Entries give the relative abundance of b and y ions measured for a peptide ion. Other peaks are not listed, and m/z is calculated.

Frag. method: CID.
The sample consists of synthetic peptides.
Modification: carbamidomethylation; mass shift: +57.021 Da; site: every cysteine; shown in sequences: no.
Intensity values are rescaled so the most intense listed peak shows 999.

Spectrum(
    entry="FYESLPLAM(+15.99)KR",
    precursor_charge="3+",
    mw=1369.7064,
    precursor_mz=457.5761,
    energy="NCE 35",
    peaks={152.111: (1, "y2^2"), 175.119: (16, "y1"), 261.147: (3, "y4^2"), 303.214: (3, "y2"), 311.139: (113, "b2"), 317.689: (1, "y5^2"), 366.215: (79, "y6^2"), 422.757: (23, "y7^2"), 440.182: (53, "b3"), 450.249: (4, "y3"), 466.273: (80, "y8^2"), 527.214: (6, "b4"), 530.795: (999, "y9^2"), 598.805: (7, "b10^2"), 612.326: (117, "y10^2"), 634.370: (8, "y5"), 640.298: (5, "b5"), 731.423: (23, "y6"), 737.350: (1, "b6"), 844.507: (1, "y7"), 850.435: (1, "b7"), 921.472: (1, "b8"), 931.539: (1, "y8"), 1060.582: (1, "y9")}
)

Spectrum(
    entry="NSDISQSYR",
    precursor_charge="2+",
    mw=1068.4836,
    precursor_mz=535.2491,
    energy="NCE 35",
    peaks={175.119: (29, "y1"), 202.082: (225, "b2"), 277.140: (1, "y4^2"), 317.109: (253, "b3"), 320.656: (4, "y5^2"), 338.182: (93, "y2"), 377.198: (8, "y6^2"), 425.214: (201, "y3"), 430.193: (314, "b4"), 434.712: (11, "y7^2"), 478.228: (97, "y8^2"), 553.273: (155, "y4"), 640.305: (999, "y5"), 645.284: (53, "b6"), 732.316: (36, "b7"), 753.389: (292, "y6"), 868.416: (410, "y7"), 895.379: (23, "b8"), 955.448: (17, "y8")}
)

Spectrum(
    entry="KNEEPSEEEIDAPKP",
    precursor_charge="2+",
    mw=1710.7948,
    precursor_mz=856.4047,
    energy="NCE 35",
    peaks={244.166: (15, "y2"), 341.218: (104, "y3"), 372.188: (30, "b3"), 385.208: (10, "y7^2"), 412.255: (283, "y4"), 472.204: (10, "b8^2"), 501.230: (181, "b4"), 514.251: (6, "y9^2"), 527.282: (114, "y5"), 536.725: (29, "b9^2"), 557.767: (14, "y10^2"), 593.267: (10, "b10^2"), 598.283: (24, "b5"), 606.293: (17, "y11^2"), 640.366: (118, "y6"), 650.781: (29, "b11^2"), 685.315: (61, "b6"), 686.299: (98, "b12^2"), 734.826: (57, "b13^2"), 735.336: (18, "y13^2"), 769.409: (102, "y7"), 792.357: (233, "y14^2"), 798.873: (170, "b14^2"), 814.358: (178, "b7"), 898.452: (100, "y8"), 943.400: (97, "b8"), 1027.494: (33, "y9"), 1072.443: (135, "b9"), 1114.526: (57, "y10"), 1185.527: (187, "b10"), 1211.579: (999, "y11"), 1300.554: (807, "b11"), 1340.622: (136, "y12"), 1371.591: (949, "b12"), 1468.644: (14, "b13"), 1469.664: (93, "y13"), 1583.707: (128, "y14"), 1596.739: (26, "b14")}
)

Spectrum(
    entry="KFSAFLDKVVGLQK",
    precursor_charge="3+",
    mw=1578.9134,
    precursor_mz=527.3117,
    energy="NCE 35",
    peaks={223.142: (1, "y4^2"), 272.676: (1, "y5^2"), 275.171: (20, "y2"), 276.171: (21, "b2"), 291.158: (1, "b5^2"), 322.211: (16, "y6^2"), 363.203: (6, "b3"), 386.258: (195, "y7^2"), 388.255: (13, "y3"), 405.213: (1, "b7^2"), 434.240: (18, "b4"), 443.771: (46, "y8^2"), 445.277: (220, "y4"), 469.261: (6, "b8^2"), 500.314: (21, "y9^2"), 518.795: (91, "b9^2"), 544.345: (335, "y5"), 568.329: (36, "b10^2"), 573.848: (28, "y10^2"), 581.308: (58, "b5"), 596.840: (19, "b11^2"), 609.366: (63, "y11^2"), 643.414: (269, "y6"), 652.882: (706, "y12^2"), 653.382: (706, "b12^2"), 694.392: (80, "b6"), 717.411: (174, "b13^2"), 726.417: (999, "y13^2"), 771.509: (39, "y7"), 809.419: (126, "b7"), 886.536: (43, "y8"), 937.514: (51, "b8"), 999.620: (17, "y9"), 1036.583: (5, "b9"), 1135.651: (3, "b10"), 1146.688: (4, "y10"), 1192.672: (1, "b11"), 1217.725: (3, "y11"), 1304.757: (1, "y12"), 1305.757: (7, "b12")}
)

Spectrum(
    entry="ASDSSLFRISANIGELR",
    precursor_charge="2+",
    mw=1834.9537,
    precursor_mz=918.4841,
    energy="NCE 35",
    peaks={274.103: (1, "b3"), 288.203: (59, "y2"), 361.135: (2, "b4"), 417.246: (3, "y3"), 430.235: (2, "y8^2"), 448.167: (2, "b5"), 474.267: (12, "y4"), 489.256: (1, "b9^2"), 561.251: (4, "b6"), 564.828: (7, "y10^2"), 568.291: (1, "b11^2"), 587.351: (14, "y5"), 625.312: (4, "b12^2"), 638.362: (11, "y11^2"), 681.854: (3, "b13^2"), 694.904: (12, "y12^2"), 701.394: (24, "y6"), 708.320: (5, "b7"), 710.365: (2, "b14^2"), 738.420: (16, "y13^2"), 772.431: (47, "y7"), 774.886: (8, "b15^2"), 781.936: (999, "y14^2"), 831.428: (10, "b16^2"), 839.450: (45, "y15^2"), 859.463: (90, "y8"), 864.421: (41, "b8"), 882.966: (11, "y16^2"), 972.547: (79, "y9"), 977.505: (18, "b9"), 1064.537: (15, "b10"), 1128.648: (2, "y10"), 1135.574: (15, "b11"), 1249.617: (25, "b12"), 1275.717: (35, "y11"), 1362.701: (27, "b13"), 1388.801: (6, "y12"), 1419.723: (15, "b14"), 1475.833: (1, "y13"), 1548.765: (138, "b15"), 1562.865: (1, "y14"), 1661.849: (33, "b16")}
)

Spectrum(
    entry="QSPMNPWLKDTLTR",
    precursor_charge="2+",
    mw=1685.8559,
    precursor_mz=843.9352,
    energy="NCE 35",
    peaks={276.167: (503, "y2"), 313.151: (30, "b3"), 389.251: (254, "y3"), 444.191: (69, "b4"), 490.298: (142, "y4"), 558.234: (156, "b5"), 565.322: (98, "y9^2"), 599.290: (304, "b10^2"), 605.325: (181, "y5"), 622.343: (120, "y10^2"), 649.814: (170, "b11^2"), 655.287: (274, "b6"), 733.420: (205, "y6"), 736.390: (344, "y12^2"), 756.879: (227, "b13^2"), 779.906: (880, "y13^2"), 846.504: (17, "y7"), 954.450: (53, "b8"), 1082.545: (70, "b9"), 1129.636: (318, "y9"), 1197.572: (75, "b10"), 1243.679: (43, "y10"), 1298.620: (211, "b11"), 1374.720: (50, "y11"), 1411.704: (999, "b12"), 1512.752: (124, "b13"), 1558.805: (438, "y13")}
)

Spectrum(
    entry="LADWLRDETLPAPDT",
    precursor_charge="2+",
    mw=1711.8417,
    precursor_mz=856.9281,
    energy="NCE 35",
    peaks={300.155: (2, "b3"), 332.145: (240, "y3"), 403.182: (16, "y4"), 486.235: (4, "b4"), 500.235: (484, "y5"), 500.248: (484, "b8^2"), 550.772: (1, "b9^2"), 557.772: (1, "y10^2"), 599.319: (10, "b5"), 607.314: (3, "b10^2"), 613.319: (71, "y6"), 614.314: (16, "y11^2"), 655.841: (5, "b11^2"), 691.359: (21, "b12^2"), 707.354: (12, "y12^2"), 714.367: (12, "y7"), 739.886: (7, "b13^2"), 755.420: (17, "b6"), 764.868: (1, "y13^2"), 797.399: (46, "b14^2"), 843.409: (3, "y8"), 870.447: (7, "b7"), 958.436: (6, "y9"), 999.489: (29, "b8"), 1100.537: (83, "b9"), 1114.537: (28, "y10"), 1213.621: (999, "b10"), 1227.622: (9, "y11"), 1310.674: (10, "b11"), 1381.711: (262, "b12"), 1413.701: (3, "y12"), 1528.728: (1, "y13"), 1599.765: (1, "y14")}
)

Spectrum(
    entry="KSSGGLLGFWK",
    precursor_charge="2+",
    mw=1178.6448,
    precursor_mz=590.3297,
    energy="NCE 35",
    peaks={216.134: (39, "b2"), 303.166: (4, "b3"), 333.192: (129, "y2"), 350.703: (1, "b8^2"), 360.188: (10, "b4"), 382.229: (2, "y6^2"), 410.739: (9, "y7^2"), 417.209: (12, "b5"), 424.237: (1, "b9^2"), 480.261: (48, "y3"), 482.766: (5, "y9^2"), 517.277: (25, "b10^2"), 526.282: (7, "y10^2"), 530.293: (47, "b6"), 537.282: (197, "y4"), 643.377: (94, "b7"), 650.366: (120, "y5"), 700.399: (42, "b8"), 763.450: (35, "y6"), 820.472: (64, "y7"), 847.467: (252, "b9"), 877.493: (124, "y8"), 964.525: (389, "y9"), 1033.547: (345, "b10"), 1051.557: (999, "y10")}
)

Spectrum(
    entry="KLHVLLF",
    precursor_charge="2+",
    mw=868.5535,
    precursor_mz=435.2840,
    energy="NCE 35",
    peaks={166.086: (270, "y1"), 242.186: (31, "b2"), 279.170: (258, "y2"), 296.202: (53, "b5^2"), 314.694: (1, "y5^2"), 352.745: (999, "b6^2"), 371.237: (2, "y6^2"), 379.245: (119, "b3"), 392.254: (41, "y3"), 478.314: (126, "b4"), 491.323: (47, "y4"), 591.398: (366, "b5"), 628.382: (68, "y5"), 704.482: (566, "b6"), 741.466: (13, "y6")}
)

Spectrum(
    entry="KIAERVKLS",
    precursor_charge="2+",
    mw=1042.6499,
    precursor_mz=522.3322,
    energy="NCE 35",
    peaks={219.134: (41, "y2"), 242.186: (76, "b2"), 301.703: (3, "y5^2"), 313.223: (16, "b3"), 347.229: (30, "y3"), 349.221: (15, "b6^2"), 366.224: (5, "y6^2"), 401.743: (29, "y7^2"), 413.269: (261, "b7^2"), 442.266: (29, "b4"), 446.297: (27, "y4"), 458.285: (193, "y8^2"), 469.811: (999, "b8^2"), 598.367: (32, "b5"), 602.398: (71, "y5"), 697.436: (163, "b6"), 731.441: (122, "y6"), 802.478: (633, "y7"), 825.531: (129, "b7"), 915.562: (329, "y8"), 938.615: (8, "b8")}
)